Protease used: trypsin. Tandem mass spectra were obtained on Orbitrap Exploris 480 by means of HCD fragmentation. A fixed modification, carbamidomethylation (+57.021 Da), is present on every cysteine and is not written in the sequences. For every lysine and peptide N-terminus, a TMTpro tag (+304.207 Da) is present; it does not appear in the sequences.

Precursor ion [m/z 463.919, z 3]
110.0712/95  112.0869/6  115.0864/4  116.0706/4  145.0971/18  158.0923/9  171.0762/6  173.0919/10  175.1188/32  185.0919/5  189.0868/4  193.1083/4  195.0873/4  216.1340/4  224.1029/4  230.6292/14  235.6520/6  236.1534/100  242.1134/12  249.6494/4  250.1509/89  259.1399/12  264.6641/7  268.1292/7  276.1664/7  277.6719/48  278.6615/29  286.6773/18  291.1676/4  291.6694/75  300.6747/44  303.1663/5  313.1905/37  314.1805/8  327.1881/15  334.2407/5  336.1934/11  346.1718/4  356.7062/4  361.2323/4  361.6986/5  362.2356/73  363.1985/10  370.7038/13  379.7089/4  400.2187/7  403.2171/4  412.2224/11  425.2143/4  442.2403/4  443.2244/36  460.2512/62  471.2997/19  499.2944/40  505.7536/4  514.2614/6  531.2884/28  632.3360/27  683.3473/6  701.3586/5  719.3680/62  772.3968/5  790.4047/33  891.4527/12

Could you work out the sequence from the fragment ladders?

In neutral form, the 3+ precursor at m/z 463.919 has a mass of 1388.735 Da.

y series (read from the C-terminus; start 19.018, water plus a proton):
y1 175.1188: +156.1010 = R
y2 276.1664: +101.0476 = T
y3 363.1985: +87.0321 = S
y4 460.2512: +97.0527 = P
y5 531.2884: +71.0372 = A
y6 632.3360: +101.0476 = T
y7 719.3680: +87.0320 = S
y8 790.4047: +71.0367 = A
y9 891.4527: +101.0480 = T
Gap between the last y ion and the whole peptide (MH+): 498.29 = tentatively G + H, after taking off the terminal +304.21, order unknown

The b ladder begins at 1.007 (a proton) and is read from the N-terminus:
b1 362.2356: +361.2283 = G with the terminal +304.21
b2 499.2944: +137.0588 = H

The matched sequence, GHTASTAPSTR, has a theoretical mass of 1388.733 Da.

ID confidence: confident
Fragment annotation:
  110.0712 imm(H)
  112.0869 imm(R-NH3)
  145.0971 internal TA-CO
  158.0923 y1-NH3
  171.0762 internal ST-H2O
  173.0919 internal TA
  175.1188 y1
  185.0919 internal PS
  189.0868 internal ST
  230.6292 y4^2
  250.1509 b2^2
  259.1399 y2-NH3
  276.1664 y2
  291.6694 b3-H2O^2
  300.6747 b3^2
  327.1881 b4-H2O^2
  334.2407 a1
  336.1934 b4^2
  346.1718 y3-NH3
  362.2356 b1
  363.1985 y3
  370.7038 b5-H2O^2
  379.7089 b5^2
  442.2403 y4-H2O
  443.2244 y4-NH3
  460.2512 y4
  471.2997 a2
  499.2944 b2
  505.7536 y10-H2O^2
  514.2614 y5-NH3
  531.2884 y5
  632.3360 y6
  701.3586 y7-H2O
  719.3680 y7
  772.3968 y8-H2O
  790.4047 y8
  891.4527 y9